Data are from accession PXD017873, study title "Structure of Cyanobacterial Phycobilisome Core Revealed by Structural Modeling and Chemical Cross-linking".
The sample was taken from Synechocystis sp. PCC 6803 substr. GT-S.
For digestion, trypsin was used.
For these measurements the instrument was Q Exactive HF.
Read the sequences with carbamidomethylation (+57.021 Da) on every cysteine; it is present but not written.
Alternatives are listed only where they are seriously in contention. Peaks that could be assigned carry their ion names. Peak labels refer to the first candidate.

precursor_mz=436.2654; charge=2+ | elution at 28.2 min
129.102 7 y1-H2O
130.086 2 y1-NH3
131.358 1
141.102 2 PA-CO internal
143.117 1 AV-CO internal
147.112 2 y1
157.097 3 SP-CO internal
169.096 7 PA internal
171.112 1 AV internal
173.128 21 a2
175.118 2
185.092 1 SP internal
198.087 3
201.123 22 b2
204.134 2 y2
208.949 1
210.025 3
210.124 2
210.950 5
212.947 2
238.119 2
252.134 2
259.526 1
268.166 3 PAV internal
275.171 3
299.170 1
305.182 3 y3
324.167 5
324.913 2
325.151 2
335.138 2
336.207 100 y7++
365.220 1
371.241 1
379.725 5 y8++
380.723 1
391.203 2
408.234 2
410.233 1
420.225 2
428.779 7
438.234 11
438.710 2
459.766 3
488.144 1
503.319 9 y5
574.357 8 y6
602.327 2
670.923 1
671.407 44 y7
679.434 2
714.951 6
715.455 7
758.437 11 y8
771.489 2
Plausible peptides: {"ISPAVVTGK": "99%"}
PTMs: none; Chemical formula: C39H70N10O12; Theoretical neutral mass: 870.5175 Da; Precursor error: -1.4 ppm; Backbone bonds with an ion: 7 of 8; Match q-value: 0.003; Protein match: NADP-specific glutamate dehydrogenase (gdhA, P54386)